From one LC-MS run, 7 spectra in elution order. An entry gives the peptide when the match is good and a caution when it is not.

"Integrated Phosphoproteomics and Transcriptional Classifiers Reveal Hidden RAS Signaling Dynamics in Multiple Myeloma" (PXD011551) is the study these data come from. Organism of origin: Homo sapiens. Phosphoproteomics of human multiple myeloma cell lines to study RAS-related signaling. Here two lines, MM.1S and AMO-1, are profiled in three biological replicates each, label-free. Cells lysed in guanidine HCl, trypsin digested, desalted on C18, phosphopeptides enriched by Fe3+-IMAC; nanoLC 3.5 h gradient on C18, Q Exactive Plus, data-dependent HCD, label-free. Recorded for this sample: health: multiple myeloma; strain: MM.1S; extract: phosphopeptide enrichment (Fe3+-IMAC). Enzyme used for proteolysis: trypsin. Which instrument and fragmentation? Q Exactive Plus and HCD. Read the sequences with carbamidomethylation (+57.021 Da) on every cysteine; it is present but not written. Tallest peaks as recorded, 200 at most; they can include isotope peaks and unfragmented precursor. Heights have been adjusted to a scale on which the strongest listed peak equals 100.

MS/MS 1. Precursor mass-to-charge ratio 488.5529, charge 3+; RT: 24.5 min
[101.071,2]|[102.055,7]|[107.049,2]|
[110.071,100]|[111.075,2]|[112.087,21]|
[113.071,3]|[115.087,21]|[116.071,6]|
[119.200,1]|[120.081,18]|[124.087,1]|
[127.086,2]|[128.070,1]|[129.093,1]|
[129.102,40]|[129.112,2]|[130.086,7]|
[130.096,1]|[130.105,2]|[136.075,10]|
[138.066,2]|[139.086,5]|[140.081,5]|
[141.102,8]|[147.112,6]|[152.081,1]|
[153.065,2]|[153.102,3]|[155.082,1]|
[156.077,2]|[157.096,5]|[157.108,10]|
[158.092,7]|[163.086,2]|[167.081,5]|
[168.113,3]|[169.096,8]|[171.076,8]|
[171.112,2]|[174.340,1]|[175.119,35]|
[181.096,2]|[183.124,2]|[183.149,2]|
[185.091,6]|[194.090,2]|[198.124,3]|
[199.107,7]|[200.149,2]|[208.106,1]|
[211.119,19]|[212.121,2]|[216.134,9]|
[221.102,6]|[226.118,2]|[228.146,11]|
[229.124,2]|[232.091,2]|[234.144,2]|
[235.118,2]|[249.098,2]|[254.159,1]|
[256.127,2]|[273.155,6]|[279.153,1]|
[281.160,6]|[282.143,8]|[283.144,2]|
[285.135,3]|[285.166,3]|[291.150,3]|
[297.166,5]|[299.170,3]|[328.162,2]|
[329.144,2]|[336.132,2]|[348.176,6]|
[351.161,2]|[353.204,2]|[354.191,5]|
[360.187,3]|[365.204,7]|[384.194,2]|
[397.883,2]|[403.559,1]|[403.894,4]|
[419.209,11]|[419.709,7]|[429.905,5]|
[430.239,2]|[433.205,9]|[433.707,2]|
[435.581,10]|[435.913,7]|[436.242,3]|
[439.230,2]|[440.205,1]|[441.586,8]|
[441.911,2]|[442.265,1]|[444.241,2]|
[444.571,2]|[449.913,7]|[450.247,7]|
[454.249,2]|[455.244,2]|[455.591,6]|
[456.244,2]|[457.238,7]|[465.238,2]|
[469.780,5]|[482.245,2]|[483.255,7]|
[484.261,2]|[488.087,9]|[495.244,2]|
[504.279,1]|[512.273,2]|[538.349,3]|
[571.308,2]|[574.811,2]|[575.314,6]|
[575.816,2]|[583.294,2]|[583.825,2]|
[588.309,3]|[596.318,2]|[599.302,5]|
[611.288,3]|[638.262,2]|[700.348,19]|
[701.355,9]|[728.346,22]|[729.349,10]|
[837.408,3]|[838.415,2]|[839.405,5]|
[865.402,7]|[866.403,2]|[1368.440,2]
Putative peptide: ARHFSEHPS(+79.97)TSK
ID confidence: strong, 85%
Not ruled out: ARHFSEHPST(+79.97)SK (very weak, 10%)
Backbone bonds with an ion: 8 of 11 | Stretches of unproven order: A1-R2, P8-T10
Ion assignments for the leading candidate: immonium E = 102.055, immonium H = 110.071, immonium H 13C = 111.075, immonium R-NH3 = 112.087, immonium F = 120.081, y1-H2O = 129.102, immonium R = 129.112, y1-NH3 = 130.086, y1 = 147.112, a2 = 200.149, b2-NH3 = 211.119, b2-NH3 13C = 212.121, y2-H2O = 216.134, b2 = 228.146, y2 = 234.144, b5-H2O²⁺ = 291.150, b3-NH3 = 348.176, b3 = 365.204, b7²⁺ = 433.205, b7²⁺ 13C = 433.707, b4-NH3 = 495.244, b4 = 512.273, a5 = 571.308, b5 = 599.302, a6 = 700.348, a6 13C = 701.355, b6 = 728.346, b6 13C = 729.349, a7 = 837.408, a7 13C = 838.415, b7 = 865.402, b7 13C = 866.403

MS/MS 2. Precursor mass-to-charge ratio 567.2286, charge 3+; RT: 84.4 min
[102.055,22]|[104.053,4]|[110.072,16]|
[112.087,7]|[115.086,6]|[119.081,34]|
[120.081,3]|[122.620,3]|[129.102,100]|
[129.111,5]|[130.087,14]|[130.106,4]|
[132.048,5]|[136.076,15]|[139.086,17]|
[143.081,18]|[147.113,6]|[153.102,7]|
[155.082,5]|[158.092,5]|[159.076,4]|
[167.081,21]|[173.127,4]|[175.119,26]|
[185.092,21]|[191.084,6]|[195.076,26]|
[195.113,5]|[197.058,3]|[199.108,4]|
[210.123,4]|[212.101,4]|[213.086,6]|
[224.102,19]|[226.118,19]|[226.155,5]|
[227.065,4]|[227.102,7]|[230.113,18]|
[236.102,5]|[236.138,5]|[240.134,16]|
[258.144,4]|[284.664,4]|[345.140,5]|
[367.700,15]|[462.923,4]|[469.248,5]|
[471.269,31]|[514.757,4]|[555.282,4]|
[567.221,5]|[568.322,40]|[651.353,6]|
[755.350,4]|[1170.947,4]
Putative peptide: TQDPSS(+79.97)PGTT(+79.97)PPQAR
ID confidence: weak, 60%
Not ruled out: TQDPS(+79.97)SPGTT(+79.97)PPQAR (very weak, 15%)
Ion assignments for the leading candidate: immonium R-NH3 = 112.087, y1-NH3 = 158.092, y1 = 175.119, b2-H2O = 212.101, b2-NH3 = 213.086, b2 = 230.113, y4²⁺ = 236.138, y5²⁺ = 284.664, b3 = 345.140, y4 = 471.269, y6-H3PO4 = 651.353

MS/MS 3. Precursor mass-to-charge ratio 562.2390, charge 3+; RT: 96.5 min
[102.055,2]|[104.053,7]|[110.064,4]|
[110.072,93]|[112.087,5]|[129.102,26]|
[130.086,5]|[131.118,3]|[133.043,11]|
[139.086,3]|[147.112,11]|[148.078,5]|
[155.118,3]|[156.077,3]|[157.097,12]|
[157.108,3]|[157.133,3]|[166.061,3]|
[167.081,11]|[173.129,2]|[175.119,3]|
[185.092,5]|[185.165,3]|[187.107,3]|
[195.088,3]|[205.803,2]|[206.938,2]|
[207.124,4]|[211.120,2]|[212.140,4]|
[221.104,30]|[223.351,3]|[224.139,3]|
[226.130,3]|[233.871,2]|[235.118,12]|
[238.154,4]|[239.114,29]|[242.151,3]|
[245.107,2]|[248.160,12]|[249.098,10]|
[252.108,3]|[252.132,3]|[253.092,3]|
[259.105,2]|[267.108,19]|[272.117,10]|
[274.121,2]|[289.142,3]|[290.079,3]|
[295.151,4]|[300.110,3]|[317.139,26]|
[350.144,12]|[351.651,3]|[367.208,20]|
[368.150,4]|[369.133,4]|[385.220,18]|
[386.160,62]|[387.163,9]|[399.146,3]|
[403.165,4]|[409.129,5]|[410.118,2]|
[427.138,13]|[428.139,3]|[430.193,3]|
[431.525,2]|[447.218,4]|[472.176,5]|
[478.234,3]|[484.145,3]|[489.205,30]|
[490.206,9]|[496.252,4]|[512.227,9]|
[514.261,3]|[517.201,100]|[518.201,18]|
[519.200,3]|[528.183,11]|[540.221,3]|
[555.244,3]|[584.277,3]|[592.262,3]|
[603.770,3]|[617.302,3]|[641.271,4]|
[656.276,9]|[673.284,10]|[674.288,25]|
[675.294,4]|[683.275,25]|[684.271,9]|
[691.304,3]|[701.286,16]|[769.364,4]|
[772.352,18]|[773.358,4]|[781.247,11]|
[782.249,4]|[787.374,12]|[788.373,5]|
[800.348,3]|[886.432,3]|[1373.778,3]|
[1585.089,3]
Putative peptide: RCS(+79.97)MPSVICEHTK
ID confidence: very strong, 98%
Backbone bonds with an ion: 8 of 12 | Stretches of unproven order: R1-C2, S3-S6
Ion assignments: immonium E = 102.055, immonium M = 104.053, immonium H = 110.072, immonium R-NH3 = 112.087, y1-H2O = 129.102, y1-NH3 = 130.086, immonium C(cam) = 133.043, y1 = 147.112, internal-PS-CO = 157.097, internal-PS-H2O = 167.081, internal-PS = 185.092, internal-SV = 187.107, internal-HT-CO = 211.120, internal-HT-H2O = 221.104, internal-HT = 239.114, y2 = 248.160, internal-EH-H2O = 249.098, b4-H3PO4²⁺ = 259.105, internal-EH = 267.108, internal-IC = 274.121, a2 = 289.142, internal-CE = 290.079, b2-NH3 = 300.110, b2 = 317.139, y3-H2O = 367.208, y3 = 385.220, b3-H3PO4 = 386.160, b3-H3PO4 13C = 387.163, internal-ICE = 403.165, internal-CEH-H2O = 409.129, internal-CEH = 427.138, internal-CEH 13C = 428.139, y8-H2O²⁺ = 478.234, y4-H2O = 496.252, y4 = 514.261, b4-H3PO4 = 517.201, b4-H3PO4 13C = 518.201, b4-H3PO4 13C2 = 519.200, internal-CEHT = 528.183, internal-ICEH = 540.221, y5-H2O = 656.276, y5 = 674.288, y5 13C = 675.294, b6-H3PO4 = 701.286, y6-H2O = 769.364, b6-H2O = 781.247, b6-H2O 13C = 782.249, y6 = 787.374, y6 13C = 788.373, b7-H3PO4 = 800.348, y7 = 886.432

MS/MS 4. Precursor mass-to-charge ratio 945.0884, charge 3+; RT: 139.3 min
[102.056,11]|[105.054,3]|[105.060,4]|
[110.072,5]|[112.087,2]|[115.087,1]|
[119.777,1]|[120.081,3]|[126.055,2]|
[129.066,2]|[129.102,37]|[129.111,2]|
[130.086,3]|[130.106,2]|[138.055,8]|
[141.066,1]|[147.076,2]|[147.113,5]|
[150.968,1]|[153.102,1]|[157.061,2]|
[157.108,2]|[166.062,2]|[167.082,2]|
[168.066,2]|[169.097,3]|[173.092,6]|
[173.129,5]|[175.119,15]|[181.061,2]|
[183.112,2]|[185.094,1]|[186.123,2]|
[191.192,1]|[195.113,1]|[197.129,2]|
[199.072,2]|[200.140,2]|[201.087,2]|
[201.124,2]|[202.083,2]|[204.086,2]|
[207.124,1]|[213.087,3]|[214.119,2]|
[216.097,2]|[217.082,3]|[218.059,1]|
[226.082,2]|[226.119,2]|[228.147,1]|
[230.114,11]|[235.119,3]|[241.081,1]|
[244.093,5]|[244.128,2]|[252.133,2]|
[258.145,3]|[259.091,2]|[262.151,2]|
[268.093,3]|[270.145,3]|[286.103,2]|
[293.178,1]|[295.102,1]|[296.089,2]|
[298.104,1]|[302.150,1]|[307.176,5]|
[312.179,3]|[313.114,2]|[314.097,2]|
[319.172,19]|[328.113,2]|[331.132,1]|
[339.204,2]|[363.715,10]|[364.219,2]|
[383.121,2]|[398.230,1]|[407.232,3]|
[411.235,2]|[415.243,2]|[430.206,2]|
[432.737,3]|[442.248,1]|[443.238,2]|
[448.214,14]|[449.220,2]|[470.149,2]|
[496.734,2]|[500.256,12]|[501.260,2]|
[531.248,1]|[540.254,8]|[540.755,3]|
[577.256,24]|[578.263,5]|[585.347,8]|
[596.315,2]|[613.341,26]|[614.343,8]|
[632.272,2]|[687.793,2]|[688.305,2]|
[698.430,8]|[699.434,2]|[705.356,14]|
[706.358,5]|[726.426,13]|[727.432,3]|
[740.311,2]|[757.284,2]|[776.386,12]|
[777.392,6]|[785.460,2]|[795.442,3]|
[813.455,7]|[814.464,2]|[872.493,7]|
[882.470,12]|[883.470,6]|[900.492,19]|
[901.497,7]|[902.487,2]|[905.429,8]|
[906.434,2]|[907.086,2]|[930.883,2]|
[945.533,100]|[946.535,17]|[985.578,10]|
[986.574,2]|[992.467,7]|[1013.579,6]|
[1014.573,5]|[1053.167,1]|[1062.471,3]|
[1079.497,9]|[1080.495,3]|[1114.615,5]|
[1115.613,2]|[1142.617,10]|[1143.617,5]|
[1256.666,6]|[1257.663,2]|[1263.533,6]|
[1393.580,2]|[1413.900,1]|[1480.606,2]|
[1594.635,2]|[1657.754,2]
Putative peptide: RASQGLLSSIENSES(+79.97)DSSEAKEEGSR
ID confidence: strong, 90%
Not ruled out: RASQGLLSSIENS(+79.97)ESDSSEAKEEGSR (very weak, 5%)
Backbone bonds with an ion: 20 of 25 | Stretches of unproven order: R1-A2, S3-Q4, S13-D16
Ion assignments for the leading candidate: immonium E = 102.056, immonium R-NH3 = 112.087, a1 = 129.111, y1-H2O = 157.108, internal-EA-CO = 173.092, internal-LS-CO = 173.129, y1 = 175.119, internal-LS-H2O = 183.112, internal-SE-H2O = 199.072, internal-AK = 200.140, internal-EA = 201.087, internal-LS = 201.124, internal-NS = 202.083, y4-NH3²⁺ = 216.097, internal-SE = 217.082, internal-EN-H2O = 226.082, b2 = 228.147, internal-EE-H2O = 241.081, internal-EN = 244.093, internal-KE = 258.145, internal-EE = 259.091, y2 = 262.151, y3-NH3 = 302.150, b6²⁺ = 307.176, y3 = 319.172, b7²⁺ = 363.715, b7²⁺ 13C = 364.219, b8-H2O²⁺ = 398.230, b8²⁺ = 407.232, a4 = 415.243, y4-H2O = 430.206, b4 = 443.238, y4 = 448.214, y4 13C = 449.220, y9²⁺ = 496.734, b5 = 500.256, b5 13C = 501.260, y10-H2O²⁺ = 531.248, y10²⁺ = 540.254, y10²⁺ 13C = 540.755, y5 = 577.256, y5 13C = 578.263, a6 = 585.347, b6-NH3 = 596.315, b6 = 613.341, b6 13C = 614.343, y12-H3PO4²⁺ = 632.272, a7 = 698.430, a7 13C = 699.434, y6 = 705.356, y6 13C = 706.358, b7 = 726.426, b7 13C = 727.432, y14-H3PO4²⁺ = 740.311, y7 = 776.386, y7 13C = 777.392, a8 = 785.460, b8-H2O = 795.442, b8 = 813.455, b8 13C = 814.464, a9 = 872.493, b9-H2O = 882.470, b9-H2O 13C = 883.470, b9 = 900.492, b9 13C = 901.497, y8 = 905.429, y8 13C = 906.434, a10 = 985.578, a10 13C = 986.574, y9 = 992.467, b10 = 1013.579, y10-NH3 = 1062.471, y10 = 1079.497, y10 13C = 1080.495, a11 = 1114.615, a11 13C = 1115.613, b11 = 1142.617, b11 13C = 1143.617, b12 = 1256.666, b12 13C = 1257.663, y12-H3PO4 = 1263.533

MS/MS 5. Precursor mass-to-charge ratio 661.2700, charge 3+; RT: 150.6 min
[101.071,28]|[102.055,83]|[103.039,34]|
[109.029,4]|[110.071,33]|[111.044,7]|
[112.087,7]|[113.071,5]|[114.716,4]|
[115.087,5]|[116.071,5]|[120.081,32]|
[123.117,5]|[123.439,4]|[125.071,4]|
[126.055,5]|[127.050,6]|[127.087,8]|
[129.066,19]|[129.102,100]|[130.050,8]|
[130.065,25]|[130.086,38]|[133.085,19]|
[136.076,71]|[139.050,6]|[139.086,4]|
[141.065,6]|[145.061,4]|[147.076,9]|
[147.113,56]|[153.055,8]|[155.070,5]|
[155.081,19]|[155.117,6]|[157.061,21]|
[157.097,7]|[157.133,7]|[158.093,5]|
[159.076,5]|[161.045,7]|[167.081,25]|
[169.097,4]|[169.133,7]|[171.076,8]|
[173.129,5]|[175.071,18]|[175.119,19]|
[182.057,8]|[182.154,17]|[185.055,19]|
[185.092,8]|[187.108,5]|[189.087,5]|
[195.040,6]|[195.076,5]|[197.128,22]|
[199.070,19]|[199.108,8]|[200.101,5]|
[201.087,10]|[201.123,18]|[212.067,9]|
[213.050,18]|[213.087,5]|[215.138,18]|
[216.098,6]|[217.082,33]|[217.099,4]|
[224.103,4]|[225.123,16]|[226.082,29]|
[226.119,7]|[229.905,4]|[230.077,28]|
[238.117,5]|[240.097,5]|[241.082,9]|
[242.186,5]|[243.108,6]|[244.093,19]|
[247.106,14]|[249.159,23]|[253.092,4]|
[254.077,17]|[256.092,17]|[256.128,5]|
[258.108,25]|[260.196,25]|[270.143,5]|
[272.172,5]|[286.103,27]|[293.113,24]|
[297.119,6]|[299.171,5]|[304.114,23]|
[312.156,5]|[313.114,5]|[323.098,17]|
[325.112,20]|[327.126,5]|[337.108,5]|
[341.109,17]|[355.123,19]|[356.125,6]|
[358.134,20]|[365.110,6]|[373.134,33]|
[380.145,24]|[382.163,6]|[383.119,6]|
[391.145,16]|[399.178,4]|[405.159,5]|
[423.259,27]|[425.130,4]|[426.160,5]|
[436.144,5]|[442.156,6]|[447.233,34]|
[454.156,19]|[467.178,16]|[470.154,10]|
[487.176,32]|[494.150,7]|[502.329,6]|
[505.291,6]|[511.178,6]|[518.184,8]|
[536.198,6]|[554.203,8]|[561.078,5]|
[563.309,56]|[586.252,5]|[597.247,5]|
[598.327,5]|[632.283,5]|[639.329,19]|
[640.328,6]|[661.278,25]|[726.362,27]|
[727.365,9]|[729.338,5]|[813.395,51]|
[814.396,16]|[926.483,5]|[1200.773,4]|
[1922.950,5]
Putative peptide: DNQESS(+79.97)DAELSSSEYIK
ID confidence: weak, 60%
Not ruled out: DNQES(+79.97)SDAELSSSEYIK (weak, 40%)
Ion assignments for the leading candidate: immonium Q = 101.071, immonium E = 102.055, y1-H2O = 129.102, y1-NH3 = 130.086, immonium Y = 136.076, y1 = 147.113, b2-H2O = 212.067, b2-NH3 = 213.050, b2 = 230.077, y2-H2O = 242.186, y2 = 260.196, internal-SSE-H2O = 286.103, internal-SSE = 304.114, b3-NH3 = 341.109, b3 = 358.134, internal-SEY = 380.145, internal-SSSE = 391.145, y3 = 423.259, internal-SSEY = 467.178, b4-NH3 = 470.154, b4 = 487.176, y5 = 639.329, y5 13C = 640.328, y6 = 726.362, y6 13C = 727.365, y7 = 813.395, y7 13C = 814.396, y8 = 926.483

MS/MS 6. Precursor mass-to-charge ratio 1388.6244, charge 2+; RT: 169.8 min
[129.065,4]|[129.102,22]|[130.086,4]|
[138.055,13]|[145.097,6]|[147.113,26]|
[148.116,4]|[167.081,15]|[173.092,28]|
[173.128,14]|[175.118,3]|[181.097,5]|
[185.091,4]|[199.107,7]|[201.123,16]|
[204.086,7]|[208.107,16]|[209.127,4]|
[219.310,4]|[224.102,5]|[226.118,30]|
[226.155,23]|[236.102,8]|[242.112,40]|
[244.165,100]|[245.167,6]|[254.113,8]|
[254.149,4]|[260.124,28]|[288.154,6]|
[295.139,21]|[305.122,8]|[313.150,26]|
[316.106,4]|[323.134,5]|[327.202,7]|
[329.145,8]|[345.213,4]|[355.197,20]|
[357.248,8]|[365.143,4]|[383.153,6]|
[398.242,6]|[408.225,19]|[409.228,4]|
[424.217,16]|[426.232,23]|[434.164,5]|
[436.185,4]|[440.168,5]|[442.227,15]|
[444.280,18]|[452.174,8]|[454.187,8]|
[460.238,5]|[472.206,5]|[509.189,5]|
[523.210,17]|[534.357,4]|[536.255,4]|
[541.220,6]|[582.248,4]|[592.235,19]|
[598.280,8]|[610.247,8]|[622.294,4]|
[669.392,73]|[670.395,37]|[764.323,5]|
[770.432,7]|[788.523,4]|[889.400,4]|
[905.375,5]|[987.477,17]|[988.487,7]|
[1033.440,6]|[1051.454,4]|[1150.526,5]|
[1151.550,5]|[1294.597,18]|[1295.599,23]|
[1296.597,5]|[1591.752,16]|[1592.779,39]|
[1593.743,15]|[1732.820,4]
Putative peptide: TASISSS(+79.97)PSEGTPTVGSYGCTPQSLPK
ID confidence: weak, 40%
Not ruled out: TASISSSPSEGT(+79.97)PTVGSYGCTPQSLPK (very weak, 30%); TASISSSPS(+79.97)EGTPTVGSYGCTPQSLPK (very weak, 10%); TASISS(+79.97)SPSEGTPTVGSYGCTPQSLPK (very weak, 5%)
Ion assignments for the leading candidate: y1-H2O = 129.102, y1-NH3 = 130.086, a2 = 145.097, y1 = 147.113, y1 13C = 148.116, internal-PS-H2O = 167.081, b2 = 173.092, internal-SI-CO = 173.128, internal-TP-H2O = 181.097, internal-PS = 185.091, internal-TP = 199.107, internal-SI = 201.123, internal-PQ = 226.118, y2-H2O = 226.155, b3-H2O = 242.112, y2 = 244.165, y2 13C = 245.167, b3 = 260.124, internal-SIS = 288.154, internal-PQS-H2O = 295.139, internal-PQS = 313.150, b4-H2O = 355.197, y3 = 357.248, internal-GSYG = 365.143, internal-PQSL = 426.232, b5-H2O = 442.227, y4 = 444.280, b5 = 460.238, y6 = 669.392, y6 13C = 670.395, y7 = 770.432, y9 = 987.477, y9 13C = 988.487, y12 = 1294.597, y12 13C = 1295.599, y12 13C2 = 1296.597, y15 = 1591.752, y17-NH3 = 1732.820

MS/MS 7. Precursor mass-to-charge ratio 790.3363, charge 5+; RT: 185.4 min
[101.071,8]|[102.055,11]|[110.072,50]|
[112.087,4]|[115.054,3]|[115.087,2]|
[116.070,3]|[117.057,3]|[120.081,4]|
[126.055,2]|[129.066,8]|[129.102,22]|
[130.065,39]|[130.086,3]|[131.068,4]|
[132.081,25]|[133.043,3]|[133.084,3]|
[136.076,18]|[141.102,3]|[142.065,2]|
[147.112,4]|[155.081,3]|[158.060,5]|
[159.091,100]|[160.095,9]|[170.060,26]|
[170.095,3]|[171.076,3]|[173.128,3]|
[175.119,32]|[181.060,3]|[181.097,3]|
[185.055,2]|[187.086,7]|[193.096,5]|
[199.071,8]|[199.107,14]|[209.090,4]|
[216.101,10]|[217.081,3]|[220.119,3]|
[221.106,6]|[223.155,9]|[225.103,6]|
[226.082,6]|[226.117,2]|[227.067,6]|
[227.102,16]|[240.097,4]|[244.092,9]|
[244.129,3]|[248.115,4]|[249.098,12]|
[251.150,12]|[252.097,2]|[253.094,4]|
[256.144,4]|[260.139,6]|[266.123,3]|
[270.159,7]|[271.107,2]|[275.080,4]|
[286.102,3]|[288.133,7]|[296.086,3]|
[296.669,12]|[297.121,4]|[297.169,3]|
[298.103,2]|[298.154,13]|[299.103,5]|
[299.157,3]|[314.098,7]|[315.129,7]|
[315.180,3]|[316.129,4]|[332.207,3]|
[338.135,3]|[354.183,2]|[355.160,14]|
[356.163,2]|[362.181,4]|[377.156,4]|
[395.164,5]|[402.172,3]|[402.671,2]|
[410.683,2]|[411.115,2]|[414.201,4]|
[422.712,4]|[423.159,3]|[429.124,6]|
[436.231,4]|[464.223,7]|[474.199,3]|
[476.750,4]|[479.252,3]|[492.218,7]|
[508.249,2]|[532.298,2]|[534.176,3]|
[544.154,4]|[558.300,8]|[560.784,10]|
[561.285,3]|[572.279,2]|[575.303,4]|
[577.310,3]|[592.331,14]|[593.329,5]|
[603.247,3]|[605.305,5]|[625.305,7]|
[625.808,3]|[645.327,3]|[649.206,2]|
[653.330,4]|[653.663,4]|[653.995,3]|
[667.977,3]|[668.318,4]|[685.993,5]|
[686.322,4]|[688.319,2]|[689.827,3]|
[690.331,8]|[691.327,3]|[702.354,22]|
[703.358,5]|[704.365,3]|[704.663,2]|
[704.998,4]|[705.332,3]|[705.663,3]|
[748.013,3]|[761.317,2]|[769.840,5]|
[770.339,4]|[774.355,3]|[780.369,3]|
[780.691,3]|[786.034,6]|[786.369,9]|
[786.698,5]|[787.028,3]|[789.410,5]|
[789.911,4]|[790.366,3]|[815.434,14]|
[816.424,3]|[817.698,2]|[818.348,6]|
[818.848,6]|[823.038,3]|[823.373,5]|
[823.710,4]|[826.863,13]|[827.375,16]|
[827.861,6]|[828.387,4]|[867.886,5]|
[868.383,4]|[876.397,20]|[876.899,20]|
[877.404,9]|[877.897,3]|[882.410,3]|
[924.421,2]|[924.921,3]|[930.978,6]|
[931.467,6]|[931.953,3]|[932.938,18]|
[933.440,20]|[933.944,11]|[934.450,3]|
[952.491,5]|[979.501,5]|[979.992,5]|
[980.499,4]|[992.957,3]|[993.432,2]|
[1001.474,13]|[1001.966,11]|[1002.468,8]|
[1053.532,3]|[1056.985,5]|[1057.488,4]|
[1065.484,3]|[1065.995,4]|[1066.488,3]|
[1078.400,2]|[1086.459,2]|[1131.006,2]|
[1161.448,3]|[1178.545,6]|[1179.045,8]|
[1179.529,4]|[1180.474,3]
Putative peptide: WKGYDS(+79.97)EDDTWEPEQHLVNCEEYIHDFNRR
ID confidence: weak, 45%
Not ruled out: WKGY(+79.97)DSEDDTWEPEQHLVNCEEYIHDFNRR (very weak, 35%); WKGYDSEDDT(+79.97)WEPEQHLVNCEEYIHDFNRR (very weak, 10%)
Ion assignments for the leading candidate: immonium Q = 101.071, immonium E = 102.055, immonium H = 110.072, immonium R-NH3 = 112.087, immonium F = 120.081, immonium C(cam) = 133.043, immonium Y = 136.076, immonium W = 159.091, immonium W 13C = 160.095, y1 = 175.119, internal-DT-H2O = 199.071, internal-EP-CO = 199.107, internal-EP-H2O = 209.090, internal-DT = 217.081, internal-HL-CO = 223.155, internal-EP = 227.102, internal-HL = 251.150, internal-HD = 253.094, internal-TW-CO = 260.139, internal-QH = 266.123, internal-NC = 275.080, internal-TW = 288.133, y4²⁺ = 296.669, y4²⁺ 13C = 297.169, b2-NH3 = 298.154, b2-NH3 13C = 299.157, b2 = 315.180, internal-WE = 316.129, y5²⁺ = 354.183, internal-PEQ = 355.160, internal-PEQ 13C = 356.163, internal-EQH-H2O = 377.156, internal-EQH = 395.164, y6-NH3²⁺ = 414.201, y6²⁺ = 422.712, y7²⁺ = 479.252, internal-PEQH = 492.218, internal-EQHL = 508.249, y8²⁺ = 560.784, y8²⁺ 13C = 561.285, y4-NH3 = 575.303, y4 = 592.331, y4 13C = 593.329, internal-PEQHL = 605.305, y9²⁺ = 625.305, y9²⁺ 13C = 625.808, y15³⁺ = 667.977, y10²⁺ = 689.827, y5-NH3 = 690.331, y11²⁺ = 769.840, y11²⁺ 13C = 770.339, y18³⁺ = 786.034, y18³⁺ 13C = 786.369, y18³⁺ 13C2 = 786.698, y18³⁺ 13C3 = 787.028, y12-NH3²⁺ = 818.348, y12-NH3²⁺ 13C = 818.848, y12²⁺ = 826.863, y13-NH3²⁺ = 867.886, y13-NH3²⁺ 13C = 868.383, y13²⁺ = 876.397, y13²⁺ 13C = 876.899, y13²⁺ 13C2 = 877.404, y14-NH3²⁺ = 924.421, y14-NH3²⁺ 13C = 924.921, y14²⁺ = 932.938, y14²⁺ 13C = 933.440, y14²⁺ 13C2 = 933.944, y14²⁺ 13C3 = 934.450, y15-NH3²⁺ = 992.957, y15²⁺ = 1001.474, y16-NH3²⁺ = 1056.985, y16-NH3²⁺ 13C = 1057.488, b9-H3PO4 = 1078.400, y18²⁺ = 1178.545, y18²⁺ 13C = 1179.045